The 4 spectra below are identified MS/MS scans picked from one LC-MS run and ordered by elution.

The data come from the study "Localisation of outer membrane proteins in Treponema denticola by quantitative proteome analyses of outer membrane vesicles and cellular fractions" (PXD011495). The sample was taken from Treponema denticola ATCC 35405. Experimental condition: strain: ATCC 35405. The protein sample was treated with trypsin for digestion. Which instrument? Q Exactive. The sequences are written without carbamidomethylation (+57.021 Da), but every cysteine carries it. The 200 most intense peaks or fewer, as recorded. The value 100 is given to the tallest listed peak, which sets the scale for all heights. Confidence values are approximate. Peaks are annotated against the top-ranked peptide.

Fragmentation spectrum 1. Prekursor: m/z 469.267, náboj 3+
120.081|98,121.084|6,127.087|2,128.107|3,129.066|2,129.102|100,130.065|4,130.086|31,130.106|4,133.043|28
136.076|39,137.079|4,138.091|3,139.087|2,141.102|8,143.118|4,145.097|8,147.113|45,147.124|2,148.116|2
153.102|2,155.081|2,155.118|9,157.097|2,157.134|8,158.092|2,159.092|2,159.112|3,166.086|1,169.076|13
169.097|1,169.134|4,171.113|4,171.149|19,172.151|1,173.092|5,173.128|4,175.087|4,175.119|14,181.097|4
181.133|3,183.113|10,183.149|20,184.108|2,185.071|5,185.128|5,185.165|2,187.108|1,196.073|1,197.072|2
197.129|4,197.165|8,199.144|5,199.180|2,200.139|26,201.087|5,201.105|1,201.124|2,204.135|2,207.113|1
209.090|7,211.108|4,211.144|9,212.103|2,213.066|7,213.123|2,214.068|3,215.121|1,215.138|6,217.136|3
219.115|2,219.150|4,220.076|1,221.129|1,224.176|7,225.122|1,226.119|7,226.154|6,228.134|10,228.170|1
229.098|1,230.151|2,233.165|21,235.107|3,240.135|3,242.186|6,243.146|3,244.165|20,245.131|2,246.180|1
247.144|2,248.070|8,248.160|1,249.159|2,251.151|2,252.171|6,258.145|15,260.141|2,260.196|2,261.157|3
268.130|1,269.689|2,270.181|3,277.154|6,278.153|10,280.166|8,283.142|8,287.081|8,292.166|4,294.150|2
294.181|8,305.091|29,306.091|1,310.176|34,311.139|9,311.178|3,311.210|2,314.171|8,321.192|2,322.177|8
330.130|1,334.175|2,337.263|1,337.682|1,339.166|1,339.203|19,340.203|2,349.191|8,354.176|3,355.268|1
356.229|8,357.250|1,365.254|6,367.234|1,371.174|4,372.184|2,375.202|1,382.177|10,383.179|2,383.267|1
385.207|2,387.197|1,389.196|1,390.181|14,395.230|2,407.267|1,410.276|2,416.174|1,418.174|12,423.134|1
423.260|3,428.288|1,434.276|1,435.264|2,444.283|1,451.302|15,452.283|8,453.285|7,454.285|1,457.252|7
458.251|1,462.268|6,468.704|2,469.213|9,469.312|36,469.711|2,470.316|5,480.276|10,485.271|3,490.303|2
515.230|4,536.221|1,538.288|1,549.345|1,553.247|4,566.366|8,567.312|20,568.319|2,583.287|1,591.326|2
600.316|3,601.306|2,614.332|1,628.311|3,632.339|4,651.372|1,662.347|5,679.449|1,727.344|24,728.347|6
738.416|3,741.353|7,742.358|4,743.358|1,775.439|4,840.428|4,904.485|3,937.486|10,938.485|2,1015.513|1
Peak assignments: y1-H2O (129.102), y1-NH3 (130.086), y1-H2O isotope (130.106), imm(C(cam)) (133.043), imm(Y) (136.076), imm(Y) isotope (137.079), y1 (147.113), y1 isotope (148.116), a2 (200.139), b2-NH3 (211.108), b4-H2O++ (226.154), b2 (228.134), internal-SGL-H2O (240.135), internal-SGL (258.145), internal-CSG-H2O (287.081), y2-H2O (292.166), internal-CSG (305.091), y2 (310.176), y2 isotope (311.178), internal-GLY (334.175), b3-NH3 (339.203), b3-NH3 isotope (340.203), internal-LKL (355.268), b3 (356.229), internal-PIC (371.174), internal-ICSG (418.174), y3 (423.260), b4-H2O (451.302), b4-NH3 (452.283), y4-H2O (462.268), y4 (480.276), internal-PICSG (515.230), b5-NH3 (549.345), b5 (566.366), y5 (567.312), y5 isotope (568.319), internal-PICSGL (628.311), b6 (679.449), y6 (727.344), y6 isotope (728.347), y7 (840.428), y8 (937.486), y8 isotope (938.485)
First choice: NLKLPICSGLYK (0.99)
Modified residues: only the fixed ones; Formula: C64H108N16O17S; Share of listed intensity explained: 43%; Cleavages seen: 10 of 11; From protein: Glycerol-3-phosphate dehydrogenase [NAD(P)+] (gpsA, P61748)

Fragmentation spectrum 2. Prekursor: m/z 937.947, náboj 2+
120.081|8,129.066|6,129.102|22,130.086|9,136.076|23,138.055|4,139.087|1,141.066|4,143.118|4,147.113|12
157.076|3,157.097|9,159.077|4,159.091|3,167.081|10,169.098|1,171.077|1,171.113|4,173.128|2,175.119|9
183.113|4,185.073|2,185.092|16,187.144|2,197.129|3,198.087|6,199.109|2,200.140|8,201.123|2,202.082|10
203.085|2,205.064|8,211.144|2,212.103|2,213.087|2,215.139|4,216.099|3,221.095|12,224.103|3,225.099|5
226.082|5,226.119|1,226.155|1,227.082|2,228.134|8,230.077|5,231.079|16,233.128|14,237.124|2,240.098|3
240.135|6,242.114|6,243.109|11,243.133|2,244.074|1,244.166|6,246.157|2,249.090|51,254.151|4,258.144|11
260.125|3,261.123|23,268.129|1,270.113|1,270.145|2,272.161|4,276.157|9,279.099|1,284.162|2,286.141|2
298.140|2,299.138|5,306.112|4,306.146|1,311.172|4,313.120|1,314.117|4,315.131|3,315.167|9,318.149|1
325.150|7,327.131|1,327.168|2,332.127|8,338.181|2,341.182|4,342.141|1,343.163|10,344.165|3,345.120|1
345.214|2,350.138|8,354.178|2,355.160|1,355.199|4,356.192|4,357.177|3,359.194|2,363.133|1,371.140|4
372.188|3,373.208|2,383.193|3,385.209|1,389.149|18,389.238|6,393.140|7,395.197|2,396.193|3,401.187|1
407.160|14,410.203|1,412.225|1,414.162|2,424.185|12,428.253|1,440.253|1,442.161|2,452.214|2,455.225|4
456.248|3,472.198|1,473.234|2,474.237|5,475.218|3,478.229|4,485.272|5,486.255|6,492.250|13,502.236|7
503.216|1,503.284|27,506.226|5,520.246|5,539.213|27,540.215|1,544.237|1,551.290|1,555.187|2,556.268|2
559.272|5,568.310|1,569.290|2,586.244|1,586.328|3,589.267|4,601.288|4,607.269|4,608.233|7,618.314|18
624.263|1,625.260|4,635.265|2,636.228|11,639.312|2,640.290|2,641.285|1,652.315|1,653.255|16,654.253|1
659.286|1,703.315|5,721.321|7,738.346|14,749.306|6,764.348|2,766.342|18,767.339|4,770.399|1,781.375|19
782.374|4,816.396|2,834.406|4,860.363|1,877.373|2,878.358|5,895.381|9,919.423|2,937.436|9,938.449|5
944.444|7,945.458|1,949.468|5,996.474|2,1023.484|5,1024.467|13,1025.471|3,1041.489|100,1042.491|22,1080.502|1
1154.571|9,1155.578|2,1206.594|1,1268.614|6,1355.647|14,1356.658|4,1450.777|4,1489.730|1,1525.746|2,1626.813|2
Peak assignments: y1-H2O (129.102), y1-NH3 (130.086), imm(Y) (136.076), internal-TG-H2O (141.066), internal-GI-CO (143.118), y1 (147.113), internal-TG (159.077), internal-GI (171.113), internal-IS-CO (173.128), internal-IS-H2O (183.113), b2-CH4SO (185.092), internal-NI-CO (200.140), internal-IS (201.123), internal-SN (202.082), internal-SN isotope (203.085), internal-IP (211.144), internal-LE-CO (215.139), a2 (221.095), internal-NI (228.134), internal-DN (230.077), b2-H2O (231.079), internal-PY-CO (233.128), internal-TTG-H2O (242.114), internal-LE (243.133), b2 (249.090), internal-TGI-H2O (254.151), y2-H2O (258.144), internal-TTG (260.125), internal-PY (261.123), internal-TGI (272.161), y2 (276.157), internal-YD (279.099), b3-CH4SO (286.141), internal-YY-CO (299.138), internal-ISN (315.167), internal-YY (327.131), b3-H2O (332.127), b4-CH4SO (343.163), b4-CH4SO isotope (344.165), b3 (350.138), internal-NLE (357.177), internal-TGIS (359.194), internal-GISN (372.188), internal-TTGI (373.208), b4-H2O (389.149), y3 (389.238), internal-YDN (393.140), b4 (407.160), internal-PYY (424.185), internal-ISNI (428.253), internal-YYD (442.161), b5-CH4SO (456.248), y4-H2O (485.272), y4-NH3 (486.255), a5 (492.250), b5-H2O (502.236), y4 (503.284), internal-YDNL (506.226), b5 (520.246), internal-PYYD (539.213), internal-PYYD isotope (540.215), b6-H2O (589.267), y5-NH3 (601.288), b6 (607.269), y5 (618.314), internal-PYYDN (653.255), internal-PYYDN isotope (654.253), b7-H2O (703.315), b7 (721.321), y6-NH3 (764.348), internal-PYYDNL (766.342), internal-PYYDNL isotope (767.339), y6 (781.375), y6 isotope (782.374), b8-H2O (816.396), b8 (834.406), y7 (944.444), y8-H2O (1023.484), y8-NH3 (1024.467), y8-NH3 isotope (1025.471), y8 (1041.489), y8 isotope (1042.491), y9 (1154.571), y9 isotope (1155.578), y10 (1268.614), y11 (1355.647), y11 isotope (1356.658), y13 (1525.746), y14 (1626.813)
First choice: M[+15.9949]TTGISNIPYYDNLEK (0.99)
Modified residues: oxidation on M1; Formula: C82H127N19O29S; Share of listed intensity explained: 69%; Cleavages seen: 14 of 15; From protein: Glycosyl transferase, group 2 family protein (TDE_1429, Q73MS8)

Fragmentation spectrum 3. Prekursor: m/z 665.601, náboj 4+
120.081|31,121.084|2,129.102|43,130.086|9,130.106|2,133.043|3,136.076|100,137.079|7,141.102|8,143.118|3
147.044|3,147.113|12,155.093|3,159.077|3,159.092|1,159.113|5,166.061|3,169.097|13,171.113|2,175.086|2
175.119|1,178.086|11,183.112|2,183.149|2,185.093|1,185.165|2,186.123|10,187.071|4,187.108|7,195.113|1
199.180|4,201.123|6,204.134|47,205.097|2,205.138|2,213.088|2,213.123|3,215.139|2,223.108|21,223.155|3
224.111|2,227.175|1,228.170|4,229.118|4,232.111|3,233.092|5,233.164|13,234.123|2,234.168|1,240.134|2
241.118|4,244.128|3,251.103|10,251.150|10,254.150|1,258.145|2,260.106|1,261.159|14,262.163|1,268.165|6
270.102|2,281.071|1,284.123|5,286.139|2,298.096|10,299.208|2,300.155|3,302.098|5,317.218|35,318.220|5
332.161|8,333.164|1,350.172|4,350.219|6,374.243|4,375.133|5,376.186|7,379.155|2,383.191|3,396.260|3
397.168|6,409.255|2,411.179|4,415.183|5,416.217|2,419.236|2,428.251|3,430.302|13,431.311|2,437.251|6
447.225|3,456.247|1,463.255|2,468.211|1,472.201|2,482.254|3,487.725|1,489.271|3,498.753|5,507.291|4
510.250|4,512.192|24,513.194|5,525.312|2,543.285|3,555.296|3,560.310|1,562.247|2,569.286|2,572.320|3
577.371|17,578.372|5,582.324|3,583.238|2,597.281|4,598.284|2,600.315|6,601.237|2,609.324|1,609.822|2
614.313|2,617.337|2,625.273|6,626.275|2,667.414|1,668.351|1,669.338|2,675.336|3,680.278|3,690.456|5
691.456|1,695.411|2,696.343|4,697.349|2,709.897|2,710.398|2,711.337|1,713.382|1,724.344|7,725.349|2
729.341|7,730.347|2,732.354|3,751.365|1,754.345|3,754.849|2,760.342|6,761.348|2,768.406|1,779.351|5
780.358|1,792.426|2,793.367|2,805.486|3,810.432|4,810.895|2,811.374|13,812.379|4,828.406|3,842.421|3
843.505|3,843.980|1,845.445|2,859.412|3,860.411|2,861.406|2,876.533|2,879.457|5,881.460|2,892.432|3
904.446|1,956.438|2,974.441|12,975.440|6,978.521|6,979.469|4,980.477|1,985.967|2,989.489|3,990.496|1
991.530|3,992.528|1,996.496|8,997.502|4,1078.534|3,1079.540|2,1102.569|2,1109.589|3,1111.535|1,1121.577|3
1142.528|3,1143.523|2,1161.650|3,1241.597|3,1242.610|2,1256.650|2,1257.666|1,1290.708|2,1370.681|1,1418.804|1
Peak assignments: imm(F) (120.081), imm(F) isotope (121.084), y1-H2O (129.102), y1-NH3 (130.086), y1-H2O isotope (130.106), imm(C(cam)) (133.043), imm(Y) (136.076), imm(Y) isotope (137.079), internal-PA-CO (141.102), internal-AV-CO (143.118), y1 (147.113), internal-EG-CO (159.077), y3++ (159.113), internal-PA (169.097), internal-AV (171.113), internal-DP-CO (185.093), y2-H2O (186.123), internal-EG (187.071), y2-NH3 (187.108), internal-II-CO (199.180), internal-LD-CO (201.123), y2 (204.134), y2 isotope (205.138), internal-DP (213.088), a2 (223.108), internal-IH-CO (223.155), a2 isotope (224.111), internal-II (227.175), internal-VK (228.170), internal-LD (229.118), internal-CV-CO (232.111), b2-H2O (233.092), internal-IF-CO (233.164), internal-IF-CO isotope (234.168), internal-KE-H2O (240.134), b2 (251.103), internal-IH (251.150), internal-KE (258.145), internal-CV (260.106), internal-IF (261.159), internal-IF isotope (262.163), internal-PAV (268.165), internal-HC-CO (270.102), internal-DPA (284.123), internal-GLD (286.139), internal-HC (298.096), y3-H2O (299.208), internal-EGL (300.155), internal-DAD (302.098), y3 (317.218), y3 isotope (318.220), b3-H2O (332.161), b3-H2O isotope (333.164), b3 (350.172), internal-VIH (350.219), internal-IFI (374.243), internal-CVD (375.133), internal-DIF (376.186), internal-VDPA (383.191), internal-PAVK (396.260), internal-HCV (397.168), internal-IHC (411.179), internal-EGLD (415.183), internal-AVKE (428.251), y4 (430.302), internal-SVIH (437.251), internal-ADIF (447.225), b4 (463.255), b8++ (487.725), internal-DIFI (489.271), internal-VIHC (510.250), internal-HCVD (512.192), internal-HCVD isotope (513.194), y11-H2O++ (572.320), y5 (577.371), y5 isotope (578.372), internal-PAVKEG (582.324), b5 (600.315), y6 (690.456), y6 isotope (691.456), y13++ (709.897), y13++ isotope (710.398), a6 (732.354), b6 (760.342), b6 isotope (761.348), y7 (805.486), b7 (859.412), b7 isotope (860.411), b16++ (892.432), b8-H2O (956.438), b8 (974.441), b8 isotope (975.440), b10 (1142.528), b10 isotope (1143.523), y11 (1161.650), b11 (1241.597), b11 isotope (1242.610)
First choice: YSVIHCVDPAVKEGLDADIFIIGK (0.99)
Modified residues: only the fixed ones; Formula: C121H191N29O36S; Share of listed intensity explained: 72%; Cleavages seen: 18 of 23; From protein: Antigen, putative (TDE_2699, Q73J77)

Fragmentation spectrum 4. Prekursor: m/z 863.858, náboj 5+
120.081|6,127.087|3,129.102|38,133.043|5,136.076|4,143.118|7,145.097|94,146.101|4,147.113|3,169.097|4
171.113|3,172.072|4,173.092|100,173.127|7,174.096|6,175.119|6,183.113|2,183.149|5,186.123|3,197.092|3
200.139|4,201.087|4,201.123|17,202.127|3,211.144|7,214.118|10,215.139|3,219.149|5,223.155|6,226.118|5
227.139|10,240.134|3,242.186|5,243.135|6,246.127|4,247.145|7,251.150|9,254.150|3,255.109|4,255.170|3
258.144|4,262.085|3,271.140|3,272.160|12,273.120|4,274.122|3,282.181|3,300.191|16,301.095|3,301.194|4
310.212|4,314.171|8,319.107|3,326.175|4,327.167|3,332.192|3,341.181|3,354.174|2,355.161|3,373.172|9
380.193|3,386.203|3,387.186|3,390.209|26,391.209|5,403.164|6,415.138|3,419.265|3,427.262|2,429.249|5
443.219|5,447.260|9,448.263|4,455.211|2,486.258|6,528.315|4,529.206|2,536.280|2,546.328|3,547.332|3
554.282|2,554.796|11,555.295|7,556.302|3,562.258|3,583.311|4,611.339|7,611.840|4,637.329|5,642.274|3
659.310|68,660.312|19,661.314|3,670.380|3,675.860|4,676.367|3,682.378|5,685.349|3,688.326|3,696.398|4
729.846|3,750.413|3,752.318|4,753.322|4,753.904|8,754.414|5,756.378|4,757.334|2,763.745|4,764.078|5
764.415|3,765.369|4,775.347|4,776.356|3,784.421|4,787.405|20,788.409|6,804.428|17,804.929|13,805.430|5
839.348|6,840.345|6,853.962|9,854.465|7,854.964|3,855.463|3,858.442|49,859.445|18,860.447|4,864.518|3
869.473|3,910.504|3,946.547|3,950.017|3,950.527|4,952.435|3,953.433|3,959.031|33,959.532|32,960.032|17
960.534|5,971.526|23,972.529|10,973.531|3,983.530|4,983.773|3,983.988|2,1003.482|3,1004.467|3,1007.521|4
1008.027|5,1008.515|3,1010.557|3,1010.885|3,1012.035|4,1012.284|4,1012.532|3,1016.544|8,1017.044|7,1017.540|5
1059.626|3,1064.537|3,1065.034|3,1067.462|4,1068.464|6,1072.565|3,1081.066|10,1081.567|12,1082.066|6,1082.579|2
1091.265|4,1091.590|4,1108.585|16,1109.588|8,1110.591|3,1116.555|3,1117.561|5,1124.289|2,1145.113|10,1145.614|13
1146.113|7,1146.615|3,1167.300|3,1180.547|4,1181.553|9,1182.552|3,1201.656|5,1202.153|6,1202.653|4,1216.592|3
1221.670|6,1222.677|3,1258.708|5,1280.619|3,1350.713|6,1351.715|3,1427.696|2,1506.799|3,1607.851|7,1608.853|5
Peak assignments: imm(C(cam)) (133.043), internal-AV-CO (143.118), a2 (145.097), a2 isotope (146.101), internal-AV (171.113), internal-NG (172.072), b2 (173.092), internal-VT-CO (173.127), b2 isotope (174.096), y1 (175.119), internal-VT-H2O (183.113), internal-PL-CO (183.149), internal-VN-CO (186.123), internal-KA (200.139), internal-AE (201.087), internal-VT (201.123), internal-VT isotope (202.127), internal-PL (211.144), internal-VN (214.118), internal-LE-CO (215.139), internal-LH-CO (223.155), internal-KE-H2O (240.134), internal-IK (242.186), internal-LE (243.135), internal-CL-CO (246.127), internal-LH (251.150), b3-H2O (254.150), internal-KE (258.144), internal-TC (262.085), internal-VNG (271.140), b3 (272.160), y5-NH3++ (273.120), internal-CL (274.122), internal-GTC-H2O (301.095), internal-PLV (310.212), internal-AEL (314.171), internal-GTC (319.107), internal-KED-H2O (355.161), internal-KED (373.172), internal-ELH (380.193), b4 (386.203), internal-TGVE (387.186), y3 (390.209), y3 isotope (391.209), internal-CLE (403.164), internal-EDPL (455.211), internal-IKED (486.258), y10++ (554.796), y10++ isotope (555.295), y5 (562.258), y11++ (611.339), y11++ isotope (611.840), y6 (659.310), y6 isotope (660.312), y6 2nd isotope (661.314), y12++ (675.860), y12++ isotope (676.367), y14++ (753.904), y21+++ (763.745), y21+++ isotope (764.078), y21+++ 2nd isotope (764.415), y7 (787.405), y7 isotope (788.409), y15++ (804.428), y15++ isotope (804.929), y15++ 2nd isotope (805.430), y16++ (853.962), y16++ isotope (854.465), y16++ 2nd isotope (854.964), y16++ 3rd isotope (855.463), y8 (858.442), y8 isotope (859.445), y8 2nd isotope (860.447), y17++ (910.504), y18-H2O++ (950.017), y18++ (959.031), y18++ isotope (959.532), y18++ 2nd isotope (960.032), y18++ 3rd isotope (960.534), y9 (971.526), y9 isotope (972.529), y9 2nd isotope (973.531), y19++ (1016.544), y19++ isotope (1017.044), y19++ 2nd isotope (1017.540), y20++ (1081.066), y20++ isotope (1081.567), y20++ 2nd isotope (1082.066), y10 (1108.585), y10 isotope (1109.588), y10 2nd isotope (1110.591), y21++ (1145.113), y21++ isotope (1145.614), y21++ 2nd isotope (1146.113), y21++ 3rd isotope (1146.615), y22++ (1201.656), y22++ isotope (1202.153), y22++ 2nd isotope (1202.653), y11 (1221.670), y11 isotope (1222.677), y12 (1350.713), y12 isotope (1351.715), y14 (1506.799), y15 (1607.851), y15 isotope (1608.853)
First choice: TAVNGTCLEVNKAELEALIKEDPLVTGVELHIAKPGDNTR (0.99)
Modified residues: only the fixed ones; Formula: C186H312N52O63S; Share of listed intensity explained: 72%; Cleavages seen: 22 of 39; From protein: Glycine reductase complex proprotein GrdE2 (grdE-2, Q73KU7)